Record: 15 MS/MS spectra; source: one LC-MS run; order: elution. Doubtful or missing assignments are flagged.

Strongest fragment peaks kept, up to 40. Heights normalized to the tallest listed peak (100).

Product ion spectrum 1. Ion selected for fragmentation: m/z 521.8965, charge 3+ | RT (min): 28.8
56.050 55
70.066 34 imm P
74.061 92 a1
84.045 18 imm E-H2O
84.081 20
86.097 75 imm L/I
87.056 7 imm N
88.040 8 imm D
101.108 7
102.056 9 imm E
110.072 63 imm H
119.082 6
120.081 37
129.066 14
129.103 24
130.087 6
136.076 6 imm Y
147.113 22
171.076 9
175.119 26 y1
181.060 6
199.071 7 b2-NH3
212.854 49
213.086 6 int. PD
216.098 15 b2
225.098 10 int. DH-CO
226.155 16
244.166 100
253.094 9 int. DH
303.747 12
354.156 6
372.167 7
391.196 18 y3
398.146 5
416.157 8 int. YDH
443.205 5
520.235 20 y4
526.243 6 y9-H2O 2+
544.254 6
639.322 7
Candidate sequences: {"TNYDHPDSIETDR with an M+1 precursor": 0.65, "something else": 0.35}

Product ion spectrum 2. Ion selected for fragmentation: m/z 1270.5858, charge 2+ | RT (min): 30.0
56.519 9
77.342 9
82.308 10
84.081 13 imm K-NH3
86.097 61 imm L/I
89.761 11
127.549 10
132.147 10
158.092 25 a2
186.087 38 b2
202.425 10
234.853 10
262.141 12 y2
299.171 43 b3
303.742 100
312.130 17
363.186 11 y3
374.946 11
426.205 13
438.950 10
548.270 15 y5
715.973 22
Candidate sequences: {"NALSGSTTTPTNAAQQSGSDTANTDK with an M+2 precursor": 0.60, "something else": 0.40}

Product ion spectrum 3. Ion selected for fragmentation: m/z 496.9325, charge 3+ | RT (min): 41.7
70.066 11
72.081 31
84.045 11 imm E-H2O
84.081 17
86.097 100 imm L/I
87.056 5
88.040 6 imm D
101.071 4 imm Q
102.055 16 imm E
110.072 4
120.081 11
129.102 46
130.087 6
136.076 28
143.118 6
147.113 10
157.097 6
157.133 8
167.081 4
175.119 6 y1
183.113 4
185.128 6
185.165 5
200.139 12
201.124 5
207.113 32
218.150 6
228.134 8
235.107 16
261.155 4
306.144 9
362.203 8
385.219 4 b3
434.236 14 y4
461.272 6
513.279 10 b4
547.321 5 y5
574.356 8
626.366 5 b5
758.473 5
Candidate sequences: {"RLDQIEADLGTTR with an M+1 precursor": 0.90}
Share of listed intensity explained: 36%
Residues the ladder does not order: R1-D3, E6-D8, G10-T12

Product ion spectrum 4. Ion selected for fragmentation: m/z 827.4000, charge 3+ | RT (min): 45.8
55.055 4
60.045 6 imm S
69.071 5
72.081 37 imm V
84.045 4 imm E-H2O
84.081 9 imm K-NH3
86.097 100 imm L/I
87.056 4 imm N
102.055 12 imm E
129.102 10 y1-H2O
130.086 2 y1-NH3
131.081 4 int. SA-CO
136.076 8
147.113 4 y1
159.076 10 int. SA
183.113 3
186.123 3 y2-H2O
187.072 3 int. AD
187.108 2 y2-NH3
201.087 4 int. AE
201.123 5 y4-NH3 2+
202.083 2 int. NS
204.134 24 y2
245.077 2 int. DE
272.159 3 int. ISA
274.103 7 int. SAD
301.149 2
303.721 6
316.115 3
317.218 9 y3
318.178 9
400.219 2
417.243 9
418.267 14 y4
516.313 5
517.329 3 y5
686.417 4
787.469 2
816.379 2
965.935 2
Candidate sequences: {"KMIENAEIISADNSDSDEVTLGK with an M+1 precursor": 0.85, "something else": 0.15}
Share of listed intensity explained: 81%
Protein: Transcription elongation factor GreA (greA, A0A3F3H8M5)
Protein's organism: Fructobacillus tropaeoli
Residues the ladder does not order: K1-E18

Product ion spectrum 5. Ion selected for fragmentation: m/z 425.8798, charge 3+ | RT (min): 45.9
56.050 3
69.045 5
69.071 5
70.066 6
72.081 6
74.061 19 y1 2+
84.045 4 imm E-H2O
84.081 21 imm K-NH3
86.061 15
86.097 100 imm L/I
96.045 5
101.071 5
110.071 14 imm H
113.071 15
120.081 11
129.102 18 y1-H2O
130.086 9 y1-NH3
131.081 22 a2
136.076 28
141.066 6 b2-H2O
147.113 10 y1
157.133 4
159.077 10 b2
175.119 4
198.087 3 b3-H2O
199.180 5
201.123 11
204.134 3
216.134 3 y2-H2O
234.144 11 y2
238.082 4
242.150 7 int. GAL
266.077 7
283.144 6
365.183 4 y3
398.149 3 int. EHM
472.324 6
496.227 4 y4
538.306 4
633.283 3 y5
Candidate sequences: {"GTGALLEHMMSK with an M+1 precursor": 0.99}
Share of listed intensity explained: 63%
Protein: Cell shape-determining protein MreB (mreB, A0A3F3H0Y8)
Protein's organism: Fructobacillus tropaeoli
Residues the ladder does not order: G1-T2, G3-E7

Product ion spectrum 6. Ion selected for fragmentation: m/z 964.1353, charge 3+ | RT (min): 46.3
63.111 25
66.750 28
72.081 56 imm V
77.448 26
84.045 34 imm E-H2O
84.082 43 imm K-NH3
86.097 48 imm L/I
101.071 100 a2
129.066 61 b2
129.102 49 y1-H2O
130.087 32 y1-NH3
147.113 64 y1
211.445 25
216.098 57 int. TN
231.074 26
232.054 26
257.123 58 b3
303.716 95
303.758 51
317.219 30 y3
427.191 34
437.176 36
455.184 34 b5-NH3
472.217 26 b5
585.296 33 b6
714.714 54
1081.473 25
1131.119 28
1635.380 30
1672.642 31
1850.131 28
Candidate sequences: {"AGQTNIDSATDSDGVATALKN[Deamidated]GEAAVDAVK": 0.60, "something else": 0.40}

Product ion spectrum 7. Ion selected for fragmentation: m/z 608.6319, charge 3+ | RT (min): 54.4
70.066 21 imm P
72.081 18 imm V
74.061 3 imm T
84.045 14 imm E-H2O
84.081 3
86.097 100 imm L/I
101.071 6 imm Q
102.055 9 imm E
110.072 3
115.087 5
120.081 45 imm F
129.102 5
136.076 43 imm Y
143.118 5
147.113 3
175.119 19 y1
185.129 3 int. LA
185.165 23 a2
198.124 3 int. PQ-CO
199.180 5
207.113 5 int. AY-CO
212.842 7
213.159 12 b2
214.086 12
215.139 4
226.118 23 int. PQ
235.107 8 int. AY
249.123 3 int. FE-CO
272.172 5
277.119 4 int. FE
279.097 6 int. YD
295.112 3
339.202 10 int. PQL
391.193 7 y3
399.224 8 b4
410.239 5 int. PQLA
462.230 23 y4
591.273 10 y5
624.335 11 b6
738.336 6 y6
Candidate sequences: {"IVGEPQLAYDFEATDR": 0.99}
Mass error: +0.1 ppm
Share of listed intensity explained: 88%
Peptide ends: one end was not made by the enzyme
Residues the ladder does not order: I1-V2, G3-E4, P5-Q6, L7-D10, T14-D15

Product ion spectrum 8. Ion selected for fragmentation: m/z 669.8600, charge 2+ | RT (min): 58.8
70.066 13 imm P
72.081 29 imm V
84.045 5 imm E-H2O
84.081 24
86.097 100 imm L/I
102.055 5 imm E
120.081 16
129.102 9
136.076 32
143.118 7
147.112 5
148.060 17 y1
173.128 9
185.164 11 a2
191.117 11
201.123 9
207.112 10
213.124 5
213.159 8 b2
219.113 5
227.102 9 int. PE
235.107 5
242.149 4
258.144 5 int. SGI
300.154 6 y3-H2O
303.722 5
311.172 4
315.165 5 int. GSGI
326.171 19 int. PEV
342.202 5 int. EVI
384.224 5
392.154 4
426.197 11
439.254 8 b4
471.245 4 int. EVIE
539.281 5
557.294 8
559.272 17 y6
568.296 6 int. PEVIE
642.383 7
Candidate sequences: {"VLPEVIEPGSGIE": 0.65, "something else": 0.35}

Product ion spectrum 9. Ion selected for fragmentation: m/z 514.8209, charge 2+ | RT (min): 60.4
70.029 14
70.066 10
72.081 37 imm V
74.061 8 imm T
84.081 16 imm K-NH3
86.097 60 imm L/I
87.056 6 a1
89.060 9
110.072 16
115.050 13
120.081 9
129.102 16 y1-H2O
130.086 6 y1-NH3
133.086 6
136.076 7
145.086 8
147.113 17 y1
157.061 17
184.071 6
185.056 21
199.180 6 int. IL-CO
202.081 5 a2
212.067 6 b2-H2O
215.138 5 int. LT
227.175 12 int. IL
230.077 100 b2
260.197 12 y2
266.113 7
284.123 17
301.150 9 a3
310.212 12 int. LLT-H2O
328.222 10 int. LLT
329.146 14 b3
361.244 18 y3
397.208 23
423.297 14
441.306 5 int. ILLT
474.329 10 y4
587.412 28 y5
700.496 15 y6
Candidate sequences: {"NN[Deamidated]VILLTIK": 0.55, "N[Deamidated]NVILLTIK": 0.45}
The site of the modification is ambiguous.
Protein: Beta sliding clamp (dnaN, A0A3F3HG34)
Protein's organism: Fructobacillus tropaeoli

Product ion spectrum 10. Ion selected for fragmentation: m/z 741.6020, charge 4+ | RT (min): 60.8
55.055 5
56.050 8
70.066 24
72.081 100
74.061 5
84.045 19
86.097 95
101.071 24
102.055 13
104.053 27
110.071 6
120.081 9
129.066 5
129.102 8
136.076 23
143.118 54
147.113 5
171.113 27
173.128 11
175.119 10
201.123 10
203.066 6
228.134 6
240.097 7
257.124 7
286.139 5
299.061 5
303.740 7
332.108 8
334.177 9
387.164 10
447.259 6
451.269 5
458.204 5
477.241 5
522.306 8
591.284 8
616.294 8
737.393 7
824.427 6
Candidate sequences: unknown

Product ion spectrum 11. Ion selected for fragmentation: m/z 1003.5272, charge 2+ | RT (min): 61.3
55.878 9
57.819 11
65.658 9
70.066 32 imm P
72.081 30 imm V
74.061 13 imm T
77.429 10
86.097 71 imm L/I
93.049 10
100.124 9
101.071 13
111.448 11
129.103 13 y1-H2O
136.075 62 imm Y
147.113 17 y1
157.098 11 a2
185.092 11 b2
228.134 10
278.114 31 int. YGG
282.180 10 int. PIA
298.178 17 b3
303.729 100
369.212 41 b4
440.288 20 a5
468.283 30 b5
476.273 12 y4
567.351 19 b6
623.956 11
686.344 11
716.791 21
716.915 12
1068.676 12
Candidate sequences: {"SPIAVVVDEYGGTAGIITDK with an M+1 precursor": 0.85, "something else": 0.15}
Share of listed intensity explained: 63%
Protein: Transporter (FTRO_0060930, A0A3F3H238)
Protein's organism: Fructobacillus tropaeoli
Residues the ladder does not order: S1-P2, V7-I16, I17-D19

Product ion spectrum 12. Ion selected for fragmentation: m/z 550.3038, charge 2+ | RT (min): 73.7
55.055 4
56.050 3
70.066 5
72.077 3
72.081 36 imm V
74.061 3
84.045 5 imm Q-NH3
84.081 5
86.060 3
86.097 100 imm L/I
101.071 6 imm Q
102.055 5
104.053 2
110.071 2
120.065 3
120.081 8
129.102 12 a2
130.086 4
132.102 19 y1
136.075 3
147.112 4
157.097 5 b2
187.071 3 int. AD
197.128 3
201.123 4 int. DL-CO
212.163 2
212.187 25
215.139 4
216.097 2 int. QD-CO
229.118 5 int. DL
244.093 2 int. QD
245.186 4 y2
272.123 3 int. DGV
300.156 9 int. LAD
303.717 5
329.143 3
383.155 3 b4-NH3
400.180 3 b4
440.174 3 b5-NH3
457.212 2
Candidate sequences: {"GVQDGVLADLL": 0.70, "something else": 0.30}

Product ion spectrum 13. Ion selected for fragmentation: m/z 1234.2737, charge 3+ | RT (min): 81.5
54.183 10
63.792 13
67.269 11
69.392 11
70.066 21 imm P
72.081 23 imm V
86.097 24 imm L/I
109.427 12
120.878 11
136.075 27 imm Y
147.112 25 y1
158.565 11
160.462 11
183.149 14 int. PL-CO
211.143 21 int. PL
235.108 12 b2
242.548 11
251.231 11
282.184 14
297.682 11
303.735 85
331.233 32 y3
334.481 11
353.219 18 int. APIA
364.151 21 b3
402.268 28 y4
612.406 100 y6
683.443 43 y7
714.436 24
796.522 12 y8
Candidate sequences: {"SFEIM[Oxidation]NQADEAPLVAEYMDSIDSTETLAPIAALK with an M+1 precursor": 0.30, "SFEIMNQADEAPLVAEYM[Oxidation]DSIDSTETLAPIAALK with an M+1 precursor": 0.25, "something else": 0.45}
The site of the modification is ambiguous.

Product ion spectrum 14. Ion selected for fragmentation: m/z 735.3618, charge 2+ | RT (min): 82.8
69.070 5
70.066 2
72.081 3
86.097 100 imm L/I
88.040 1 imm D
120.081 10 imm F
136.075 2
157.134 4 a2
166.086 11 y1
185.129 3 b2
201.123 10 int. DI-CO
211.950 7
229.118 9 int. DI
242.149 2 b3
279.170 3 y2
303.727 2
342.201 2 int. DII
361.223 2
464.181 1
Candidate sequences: {"ALGFGSDSDIIDIF": 0.60, "something else": 0.40}

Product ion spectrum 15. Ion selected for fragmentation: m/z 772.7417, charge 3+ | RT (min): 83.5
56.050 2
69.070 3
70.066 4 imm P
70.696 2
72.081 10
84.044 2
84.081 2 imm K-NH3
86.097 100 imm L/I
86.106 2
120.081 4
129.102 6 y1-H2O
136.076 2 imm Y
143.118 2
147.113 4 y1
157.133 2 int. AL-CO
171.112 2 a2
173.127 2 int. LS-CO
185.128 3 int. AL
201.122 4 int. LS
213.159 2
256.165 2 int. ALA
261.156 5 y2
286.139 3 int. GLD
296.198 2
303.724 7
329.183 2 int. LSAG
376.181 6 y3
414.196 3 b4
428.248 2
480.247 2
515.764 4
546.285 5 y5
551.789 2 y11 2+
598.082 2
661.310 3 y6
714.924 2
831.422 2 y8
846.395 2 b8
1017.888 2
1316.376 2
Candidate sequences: {"PTTNPYTALAAILSAGLDGIDNK": 0.90}
Mass error: +1.0 ppm
Share of listed intensity explained: 76%
Protein: Glutamine synthetase (FTRO_0021440, A0A3F3GY18)
Protein's organism: Fructobacillus tropaeoli
Peptide ends: one end was not made by the enzyme
Residues the ladder does not order: P1-N4, P5-A8, L9-I12, L13-A15, G16-L17, G19-I20

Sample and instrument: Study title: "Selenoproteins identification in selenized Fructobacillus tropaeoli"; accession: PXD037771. Species sampled: Fructobacillus tropaeoli. The sample: strain: CRL 2034; material: cell-free extract; medium: MRSf; time: 24 h growth; extract: size-exclusion chromatography selenium peak fraction, trypsin digest. Protease: trypsin. These are HCD spectra acquired on Q Exactive HF.